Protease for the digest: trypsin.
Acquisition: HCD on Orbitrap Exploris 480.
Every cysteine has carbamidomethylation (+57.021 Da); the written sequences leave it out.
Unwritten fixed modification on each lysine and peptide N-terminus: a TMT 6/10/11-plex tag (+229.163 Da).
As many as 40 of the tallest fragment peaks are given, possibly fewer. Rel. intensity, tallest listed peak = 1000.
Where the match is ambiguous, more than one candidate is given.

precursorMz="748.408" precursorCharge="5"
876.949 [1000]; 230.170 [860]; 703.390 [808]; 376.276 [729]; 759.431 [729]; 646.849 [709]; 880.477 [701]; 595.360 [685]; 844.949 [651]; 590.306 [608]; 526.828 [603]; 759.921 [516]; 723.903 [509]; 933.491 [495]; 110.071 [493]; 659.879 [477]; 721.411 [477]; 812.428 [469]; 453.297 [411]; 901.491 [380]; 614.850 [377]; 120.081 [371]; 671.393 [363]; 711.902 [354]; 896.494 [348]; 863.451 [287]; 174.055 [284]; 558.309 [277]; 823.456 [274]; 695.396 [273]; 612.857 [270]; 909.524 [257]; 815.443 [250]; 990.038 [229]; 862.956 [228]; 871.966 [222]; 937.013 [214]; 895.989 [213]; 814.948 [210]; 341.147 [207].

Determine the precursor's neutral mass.
From (m/z − 1.00728) × 5 we get 3737.004 Da.

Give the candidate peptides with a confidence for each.
SM[+15.9949]GGKEDLIW[+31.9898]ELLNQAQEHFGKDK [strong, 90%]

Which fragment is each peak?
[(376.276, "y1+ +K"), (453.297, "y4++ +GKD"), (526.828, "y5++ +F"), (595.360, "y6++ +H"), (659.879, "y7++ +E"), (723.903, "y8++ +Q"), (759.431, "y9++ +A"), (823.456, "y10++ +Q"), (880.477, "y11++ +N"), (937.013, "y12++ +L"), (590.306, "b7++"), (646.849, "b8++ +L"), (703.390, "b9++ +I"), (812.428, "b10++ +W[+31.9898]"), (876.949, "b11++ +E"), (933.491, "b12++ +L"), (990.038, "b13++ +L"), (814.948, "y10-NH3++"), (871.966, "y11-NH3++"), (110.071, "imm H"), (120.081, "imm F"), (230.170, "whole tag"), (815.443, "y10-NH3++ isotope")]